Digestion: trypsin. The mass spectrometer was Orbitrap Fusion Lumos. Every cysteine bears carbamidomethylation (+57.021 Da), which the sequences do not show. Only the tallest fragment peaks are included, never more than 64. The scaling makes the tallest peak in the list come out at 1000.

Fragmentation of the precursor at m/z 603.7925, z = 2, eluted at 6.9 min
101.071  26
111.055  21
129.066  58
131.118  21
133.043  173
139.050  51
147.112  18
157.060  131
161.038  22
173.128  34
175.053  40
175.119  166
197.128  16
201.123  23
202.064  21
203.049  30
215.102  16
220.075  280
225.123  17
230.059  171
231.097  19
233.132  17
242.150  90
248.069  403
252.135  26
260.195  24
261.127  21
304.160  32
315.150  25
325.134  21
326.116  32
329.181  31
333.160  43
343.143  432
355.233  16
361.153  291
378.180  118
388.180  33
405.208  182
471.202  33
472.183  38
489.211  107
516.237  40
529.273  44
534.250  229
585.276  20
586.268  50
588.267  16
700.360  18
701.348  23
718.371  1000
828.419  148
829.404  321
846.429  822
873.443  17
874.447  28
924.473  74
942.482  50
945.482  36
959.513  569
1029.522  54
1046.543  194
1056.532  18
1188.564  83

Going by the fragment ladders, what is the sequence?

The precursor's neutral mass is 1205.570 Da, given m/z 603.7925 and charge 2+.

Reading the y ions from the C-terminus, with water plus a proton (19.018) as the start:
y1 175.119: +156.101 = R
y2 304.160: +129.041 = E
y3 405.208: +101.048 = T
y4 534.250: +129.042 = E
y6 718.371: +184.121 = a gap that may be A + L/I (this step gives no order)
y7 846.429: +128.058 = Q
y8 959.513: +113.084 = L/I
y9 1046.543: +87.030 = S
From the final y ion to the full peptide (MH+): 160.03 = C(+57.02)

Start at 1.007 (a proton) and follow the b series from the N-terminus:
b2 248.069: +247.062 = a gap that may be C(+57.02) + S (this step gives no order)
b3 361.153: +113.084 = L/I
b4 489.211: +128.058 = Q

Combined: CSLQ<184.121>ETER. These steps give only the mass of each gap. Any L could be I.

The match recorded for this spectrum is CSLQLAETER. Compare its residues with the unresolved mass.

- LA: calculated 184.121, observed 184.121
Calculated mass 1205.571 Da; observed 1205.570 Da.

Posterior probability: 99%
Ions assigned: 101.07 -> imm(Q) | 133.04 -> a1 | 173.13 -> SL-CO internal | 175.12 -> y1 | 201.12 -> SL internal | 220.08 -> a2 | 230.06 -> b2-H2O | 231.10 -> ET internal | 242.15 -> LQ internal | 248.07 -> b2 | 304.16 -> y2 | 329.18 -> SLQ internal | 333.16 -> a3 | 343.14 -> b3-H2O | 355.23 -> LQL internal | 361.15 -> b3 | 388.18 -> y3-NH3 | 405.21 -> y3 | 471.20 -> b4-H2O | 472.18 -> b4-NH3 | 489.21 -> b4 | 516.24 -> y4-H2O | 534.25 -> y4 | 588.27 -> y5-NH3 | 700.36 -> y6-H2O | 701.35 -> y6-NH3 | 718.37 -> y6 | 828.42 -> y7-H2O | 829.40 -> y7-NH3 | 846.43 -> y7 | 942.48 -> y8-NH3 | 959.51 -> y8 | 1029.52 -> y9-NH3 | 1046.54 -> y9